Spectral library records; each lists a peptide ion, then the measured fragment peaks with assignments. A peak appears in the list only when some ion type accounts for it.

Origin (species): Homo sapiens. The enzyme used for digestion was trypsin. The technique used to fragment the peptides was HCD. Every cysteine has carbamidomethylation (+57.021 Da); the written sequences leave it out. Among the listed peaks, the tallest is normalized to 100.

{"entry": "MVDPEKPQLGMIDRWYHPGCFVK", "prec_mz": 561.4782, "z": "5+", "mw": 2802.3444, "x": [102.055, 104.053, 110.072, 120.081, 129.102, 130.086, 136.076, 147.113, 159.092, 203.121, 231.115, 342.130, 346.143, 354.181, 355.198, 462.181, 516.262, 610.302, 675.333, 702.012, 707.355, 744.711, 745.045, 787.727, 820.077, 820.412, 858.417, 883.418, 939.957, 1052.519], "rel_int": [5, 30, 17, 30, 32, 9, 23, 16, 8, 100, 20, 6, 6, 34, 7, 4, 5, 8, 6, 35, 30, 9, 17, 7, 16, 26, 5, 14, 10, 14], "label": ["E immonium", "M immonium", "H immonium", "F immonium", "y1-H2O", "y1-NH3", "Y immonium", "y1", "W immonium", "a2", "b2", "internal-DPE", "b3", "y6++", "internal-PEK", "internal-PGCF", "internal-MIDR", "y5", "y10++", "y17+++", "y6", "y18+++", "y18+++ M+1", "y19+++", "y20+++", "y20+++ M+1", "y21+++", "y14++", "y15++", "y17++"]}
Est. probability: 99%

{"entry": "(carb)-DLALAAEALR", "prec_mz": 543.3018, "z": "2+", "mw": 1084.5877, "x": [131.045, 157.133, 158.092, 159.040, 173.091, 175.119, 185.129, 201.086, 244.129, 256.166, 271.177, 272.124, 288.203, 327.202, 342.213, 343.161, 359.241, 385.208, 456.245, 488.283, 527.281, 559.320, 630.357, 743.442, 814.479, 927.562], "rel_int": [4, 11, 7, 4, 3, 38, 8, 4, 9, 9, 9, 100, 6, 3, 8, 55, 21, 3, 7, 8, 3, 33, 81, 58, 32, 3], "label": ["a1", "internal-LA-CO", "y1-NH3", "b1", "internal-AE-CO", "y1", "internal-LA", "internal-AE", "a2", "internal-ALA", "y2-NH3", "b2", "y2", "internal-ALAA", "y3-NH3", "b3", "y3", "internal-LAAE", "b4", "y4", "b5", "y5", "y6", "y7", "y8", "y9"]}
Est. probability: 99%